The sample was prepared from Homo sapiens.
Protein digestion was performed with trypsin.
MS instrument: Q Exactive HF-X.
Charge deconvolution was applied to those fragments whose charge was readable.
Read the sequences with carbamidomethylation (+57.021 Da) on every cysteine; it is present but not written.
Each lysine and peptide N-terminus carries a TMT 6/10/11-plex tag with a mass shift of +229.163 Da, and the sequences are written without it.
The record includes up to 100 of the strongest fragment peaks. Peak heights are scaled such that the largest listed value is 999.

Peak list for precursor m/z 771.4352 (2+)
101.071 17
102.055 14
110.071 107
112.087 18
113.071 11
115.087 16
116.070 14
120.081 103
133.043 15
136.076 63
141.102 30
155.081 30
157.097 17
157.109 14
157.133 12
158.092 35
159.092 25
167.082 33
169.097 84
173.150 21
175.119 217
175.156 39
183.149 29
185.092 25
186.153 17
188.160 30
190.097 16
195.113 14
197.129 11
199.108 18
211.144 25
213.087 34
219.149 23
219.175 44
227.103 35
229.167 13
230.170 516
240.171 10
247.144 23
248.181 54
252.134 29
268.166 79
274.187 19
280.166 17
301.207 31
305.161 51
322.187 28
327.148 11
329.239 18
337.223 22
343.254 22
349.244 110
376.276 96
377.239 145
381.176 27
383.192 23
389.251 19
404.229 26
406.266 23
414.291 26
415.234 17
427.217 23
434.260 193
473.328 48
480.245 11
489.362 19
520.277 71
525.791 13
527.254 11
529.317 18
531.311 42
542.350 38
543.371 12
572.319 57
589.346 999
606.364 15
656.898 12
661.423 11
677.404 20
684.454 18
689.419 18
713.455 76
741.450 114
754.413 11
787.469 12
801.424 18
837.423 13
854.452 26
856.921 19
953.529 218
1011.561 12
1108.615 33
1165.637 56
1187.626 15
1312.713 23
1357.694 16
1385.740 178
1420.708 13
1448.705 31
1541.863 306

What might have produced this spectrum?
- FGPPLPDPAVFR [high, 99%]

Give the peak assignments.
y5	589.346
cleaved tag	230.170
precursor	1541.863
b7	953.529
y1	175.119
b2	434.260
b1	377.239
b5	741.450
a1	349.244
imm. F	120.081
int(PA)	169.097
int(PAV)	268.166
a5	713.455
int(PPLPD)	520.277
y5-NH3	572.319
y11	1165.637
y2-NH3	305.161
b3	531.311
y1-NH3	158.092
int(PD)	213.087
y10	1108.615
int(GP)	155.081
int(PA-CO)	141.102
int(PL-CO)	183.149
int(GPP)	252.134
y2	322.187
int(PDPA)	381.176
y3-NH3	404.229
int(PD-CO)	185.092
int(PL)	211.144
int(DPAV)	383.192
int(VF)	247.144
int(VF-CO)	219.149
a2	406.266
imm. R-NH3	112.087
y7	801.424
int(PAVF)	415.234
int(PP)	195.113
y1-H2O	157.109
y9	1011.561
int(PDPAV)	480.245

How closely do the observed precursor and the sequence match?
We calculate m/z 771.4375, so the error is -3.0 ppm.